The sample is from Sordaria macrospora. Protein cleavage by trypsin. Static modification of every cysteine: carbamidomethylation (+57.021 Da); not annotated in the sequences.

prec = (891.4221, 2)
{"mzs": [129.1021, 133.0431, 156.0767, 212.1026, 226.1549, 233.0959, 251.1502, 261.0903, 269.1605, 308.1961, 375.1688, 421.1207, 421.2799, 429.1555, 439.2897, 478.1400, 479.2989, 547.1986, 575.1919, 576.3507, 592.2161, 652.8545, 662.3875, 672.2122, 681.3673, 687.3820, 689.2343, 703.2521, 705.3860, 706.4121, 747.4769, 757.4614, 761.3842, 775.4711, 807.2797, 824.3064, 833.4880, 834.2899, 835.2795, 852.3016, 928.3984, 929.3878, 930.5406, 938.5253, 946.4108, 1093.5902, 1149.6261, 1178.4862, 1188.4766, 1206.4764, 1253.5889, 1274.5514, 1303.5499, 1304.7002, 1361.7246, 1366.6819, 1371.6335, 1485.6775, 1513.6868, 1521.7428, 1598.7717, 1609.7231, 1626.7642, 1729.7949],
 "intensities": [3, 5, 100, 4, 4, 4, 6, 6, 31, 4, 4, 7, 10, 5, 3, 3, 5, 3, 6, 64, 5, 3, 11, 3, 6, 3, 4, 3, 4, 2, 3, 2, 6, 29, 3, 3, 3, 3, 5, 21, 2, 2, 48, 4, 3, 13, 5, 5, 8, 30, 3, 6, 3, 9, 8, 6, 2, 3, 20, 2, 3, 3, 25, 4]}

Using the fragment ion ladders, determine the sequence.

Neutral precursor mass: 1780.830 Da, from m/z 891.4221 at charge 2+.

Stepping through the y ions from the C-terminus, beginning from water plus a proton (19.018):
y1 156.0767: +137.0589 = H
y2 269.1605: +113.0838 = L/I
y4 479.2989: +210.1384 = a gap, perhaps L/I + P
y5 576.3507: +97.0518 = P
y6 705.3860: +129.0353 = E
y7 833.4880: +128.1020 = K
y8 930.5406: +97.0526 = P
y9 1093.5902: +163.0496 = Y
y11 1304.7002: +211.1100 = a gap, perhaps N + P
y12 1361.7246: +57.0244 = G
y13 1521.7428: +160.0182 = C(+57.02)
Delta mass, final y ion to intact peptide (MH+): 260.09 = a gap, perhaps E + M

Reading from the N-terminal end, the b series starts at a proton (1.007):
b2 261.0903: +260.0830 = a gap, perhaps E + M
b3 421.1207: +160.0304 = C(+57.02)
b4 478.1400: +57.0193 = G
b5 575.1919: +97.0519 = P
b6 689.2343: +114.0424 = N
b7 852.3016: +163.0673 = Y
b 1206.4764: +354.1748 = a stretch that the mass alone does not identify
b 1626.7642: +420.2878 = a stretch that the mass alone does not identify
Gap between the last b ion and the whole peptide (MH+, less water): 137.06 = H

Partial sequence: [260.0830 Da]CGPNYPKEP[210.1384 Da]LH. Leu and Ile weigh the same, so both are written L.

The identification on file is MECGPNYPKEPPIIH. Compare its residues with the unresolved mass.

260.0830 = ME (calculated 260.083)
210.1384 = PI (calculated 210.137)
Calculated mass 1780.828 Da; observed 1780.830 Da.

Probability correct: 0.99
Peaks accounted for:
y(1)	156.08
y(2)	269.16
y(4)	479.30
y(5)	576.35
y(6)	705.39
y(7)	833.49
y(8)	930.54
y(9)	1093.59
y(11)	1304.70
y(11)++	652.85
y(12)	1361.72
y(12)++	681.37
y(13)	1521.74
y(13)++	761.38
b(2)	261.09
b(3)	421.12
b(4)	478.14
b(5)	575.19
b(6)	689.23
b(7)	852.30
b(10)	1206.48
b(11)	1303.55
b(13)	1513.69
b(14)	1626.76
y(2)-H2O	251.15
y(6)-H2O	687.38
b(6)-NH3	672.21
b(7)-H2O	834.29
b(7)-NH3	835.28
b(10)-H2O	1188.48
b(14)-NH3	1609.72
a(2)	233.10
a(5)	547.20
a(7)	824.31
a(13)	1485.68
a(14)	1598.77
PN internal	212.10
PK internal	226.15
PPI internal	308.20
PNY internal	375.17
PPII internal	421.28
CGPN internal	429.16
PKEPPI internal	662.39
imm. C(cam)	133.04